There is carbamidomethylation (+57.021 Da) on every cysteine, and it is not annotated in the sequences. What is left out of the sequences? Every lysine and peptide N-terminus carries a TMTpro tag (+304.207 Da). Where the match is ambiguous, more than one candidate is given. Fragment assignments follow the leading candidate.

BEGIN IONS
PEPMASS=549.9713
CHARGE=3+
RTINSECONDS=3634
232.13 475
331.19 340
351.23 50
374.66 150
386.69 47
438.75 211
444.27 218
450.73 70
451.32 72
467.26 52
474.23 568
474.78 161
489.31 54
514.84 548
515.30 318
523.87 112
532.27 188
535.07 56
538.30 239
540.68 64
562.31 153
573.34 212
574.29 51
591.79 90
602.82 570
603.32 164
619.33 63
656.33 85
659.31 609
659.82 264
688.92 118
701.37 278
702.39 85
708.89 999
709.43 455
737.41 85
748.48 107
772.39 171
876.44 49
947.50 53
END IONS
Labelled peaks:
| m/z | ion |
|---|---|
| 232.13 | y2 +GR |
| 331.19 | y3 +V |
| 444.27 | y4 +L |
| 573.34 | y5 +E |
| 701.37 | y6 +Q |
| 351.23 | y6²⁺ |
| 772.39 | y7 +A |
| 386.69 | y7²⁺ |
| 450.73 | y8²⁺ +Q |
| 515.30 | y9²⁺ +E |
| 562.31 | b3 +ASV |
| 619.33 | b4 +G |
| 748.48 | b5 +E |
| 374.66 | b5²⁺ |
| 876.44 | b6 +Q |
| 438.75 | b6²⁺ |
| 947.50 | b7 +A |
| 474.23 | b7²⁺ |
| 538.30 | b8²⁺ +Q |
| 602.82 | b9²⁺ +E |
| 659.31 | b10²⁺ +L |
| 708.89 | b11²⁺ +V |
| 737.41 | b12²⁺ +G |
| 574.29 | y5 13C |
| 702.39 | y6 13C |
Assignment: ASVGEQAQELVGR - very strong
Explained intensity: 71%
Cleavages seen: 10 of 12
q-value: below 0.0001
Source protein: Tryptophan synthase alpha chain (trpA, A0A291Q5F0)
Position in protein: 190-202
Protein's organism: Streptomyces formicae
Precursor neutral mass: 1646.892 Da

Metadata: The biological source of the sample is Streptomyces formicae. Sample details: material: whole-cell biomass; medium: SFM agar; time: 5 days growth. The proteins were cleaved with trypsin. Run on Orbitrap Eclipse, fragmented with CID. Fragments were measured at unit resolution, so match them within 0.5 m/z.